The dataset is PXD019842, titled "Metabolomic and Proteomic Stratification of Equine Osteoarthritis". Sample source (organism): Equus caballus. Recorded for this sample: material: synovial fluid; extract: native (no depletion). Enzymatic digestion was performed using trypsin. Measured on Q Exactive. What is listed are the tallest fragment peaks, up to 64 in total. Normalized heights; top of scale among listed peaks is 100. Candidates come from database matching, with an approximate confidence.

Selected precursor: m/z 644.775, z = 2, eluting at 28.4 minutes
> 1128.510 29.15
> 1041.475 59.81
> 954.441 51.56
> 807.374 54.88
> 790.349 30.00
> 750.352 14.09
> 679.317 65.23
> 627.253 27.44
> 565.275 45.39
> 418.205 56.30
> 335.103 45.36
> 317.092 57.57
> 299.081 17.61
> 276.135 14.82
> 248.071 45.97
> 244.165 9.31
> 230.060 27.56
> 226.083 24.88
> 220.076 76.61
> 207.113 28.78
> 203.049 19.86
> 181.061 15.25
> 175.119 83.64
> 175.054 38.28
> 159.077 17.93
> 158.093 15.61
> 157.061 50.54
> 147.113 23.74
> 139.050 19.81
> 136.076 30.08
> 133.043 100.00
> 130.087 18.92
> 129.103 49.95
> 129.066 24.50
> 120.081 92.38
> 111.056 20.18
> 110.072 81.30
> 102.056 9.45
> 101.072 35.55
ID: C[+57.0215]SSFQNFGE[+57.0215]R
Reliability: 75%
Also possible: none found
Observed mass: 1287.535 Da
Matched peaks: y1 (175.119); y3 (418.205); y4 (565.275); y5 (679.317); y6 (807.374); y7 (954.441); y8 (1041.475); y9 (1128.510); b2 (248.071); b3 (335.103); y1-NH3 (158.093); y6-NH3 (790.349); b2-H2O (230.060); b3-H2O (317.092); a1 (133.043); a2 (220.076); internal FQ (276.135); imm(Q) (101.072); imm(F) (120.081)